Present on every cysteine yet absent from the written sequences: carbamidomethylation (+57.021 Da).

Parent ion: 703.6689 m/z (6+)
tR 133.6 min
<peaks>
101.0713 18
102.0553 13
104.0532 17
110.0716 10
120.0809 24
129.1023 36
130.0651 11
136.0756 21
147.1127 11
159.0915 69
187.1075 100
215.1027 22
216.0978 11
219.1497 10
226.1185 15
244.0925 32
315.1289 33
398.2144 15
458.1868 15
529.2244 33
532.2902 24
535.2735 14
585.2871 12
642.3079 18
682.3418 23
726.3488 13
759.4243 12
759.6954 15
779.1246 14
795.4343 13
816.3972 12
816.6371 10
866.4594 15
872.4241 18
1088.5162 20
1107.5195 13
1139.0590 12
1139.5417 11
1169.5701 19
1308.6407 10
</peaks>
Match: DVNEAIQWMEEKEPQLTSEDYGKDLVSSEALFHNHK, probable
Elemental formula: C184H278N48O64S; Theoretical neutral mass: 4215.9695 Da; Mass error: +0.1 ppm; Intensity explained: 80%; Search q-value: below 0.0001; Protein: Spectrin alpha chain, erythrocytic 1 (Spta1, P08032); Species: Mus musculus; Precursor neutral mass: 4215.970 Da; Residues the ladder does not order: D1-V2, N3-E4, Q7-E13, P14-L16, S18-V26, S27-E29, A30-L31, N34-H35
Peak identities:
immonium Q	101.0713
immonium E	102.0553
immonium M	104.0532
immonium H	110.0716
immonium F	120.0809
y1-H2O	129.1023
immonium Y	136.0756
y1	147.1127
immonium W	159.0915
a2	187.1075
b2	215.1027
internal-NE-CO	216.0978
internal-PQ	226.1185
internal-NE	244.0925
internal-NEA	315.1289
y3	398.2144
b4	458.1868
b5	529.2244
y4	535.2735
y10²⁺	585.2871
b6	642.3079
y5	682.3418
y20³⁺	759.6954
y7	866.4594
y23³⁺	872.4241
y19²⁺	1088.5162
y10	1169.5701

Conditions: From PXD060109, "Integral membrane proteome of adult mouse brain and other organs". The sample analysed here came from Mus musculus. Sample details: genotype: wild type; material: spleen; extract: integral membrane fraction (carbonate-extracted); time: adult. Enzyme: trypsin.